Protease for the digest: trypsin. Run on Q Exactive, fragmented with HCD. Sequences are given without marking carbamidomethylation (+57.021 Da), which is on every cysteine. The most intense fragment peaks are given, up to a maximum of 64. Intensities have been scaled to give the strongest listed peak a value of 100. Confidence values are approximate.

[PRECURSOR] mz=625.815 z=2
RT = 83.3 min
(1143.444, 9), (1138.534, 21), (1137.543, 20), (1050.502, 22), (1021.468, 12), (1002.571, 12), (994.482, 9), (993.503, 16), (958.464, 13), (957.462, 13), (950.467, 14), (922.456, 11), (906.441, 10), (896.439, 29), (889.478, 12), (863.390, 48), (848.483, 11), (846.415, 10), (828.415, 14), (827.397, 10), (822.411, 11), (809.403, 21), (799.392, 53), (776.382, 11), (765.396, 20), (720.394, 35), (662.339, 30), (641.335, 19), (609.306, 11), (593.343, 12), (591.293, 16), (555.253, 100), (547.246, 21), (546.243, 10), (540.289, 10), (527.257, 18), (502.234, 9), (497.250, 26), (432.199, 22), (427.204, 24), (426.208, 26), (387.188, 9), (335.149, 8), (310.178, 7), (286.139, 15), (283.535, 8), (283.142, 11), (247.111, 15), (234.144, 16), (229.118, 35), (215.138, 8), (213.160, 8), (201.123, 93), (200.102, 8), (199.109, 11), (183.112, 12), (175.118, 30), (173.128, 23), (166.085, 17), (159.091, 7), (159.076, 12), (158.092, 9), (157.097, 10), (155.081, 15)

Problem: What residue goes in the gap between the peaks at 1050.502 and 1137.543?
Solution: Measured gap 87.041 versus residue mass 87.032: a match to serine (S).

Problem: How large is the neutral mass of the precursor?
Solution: The neutral mass is 1249.615 Da, from (m/z − 1.00728) × 2.

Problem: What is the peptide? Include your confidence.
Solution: LSGPSFAEEVSK
P(correct): 0.99
Other possibilities: none

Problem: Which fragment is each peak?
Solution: 234.14 -> y2, 591.29 -> y5, 662.34 -> y6, 809.40 -> y7, 896.44 -> y8, 993.50 -> y9, 497.25 -> y9 2+, 1050.50 -> y10, 1137.54 -> y11, 201.12 -> b2, 183.11 -> b2-H2O, 173.13 -> a2

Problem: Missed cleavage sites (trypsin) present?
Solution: There are none.

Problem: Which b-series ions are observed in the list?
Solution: b2.

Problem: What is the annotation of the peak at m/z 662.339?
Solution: m/z 662.339 is due to y6, that is, the last 6 residues (AEEVSK), charge 1+.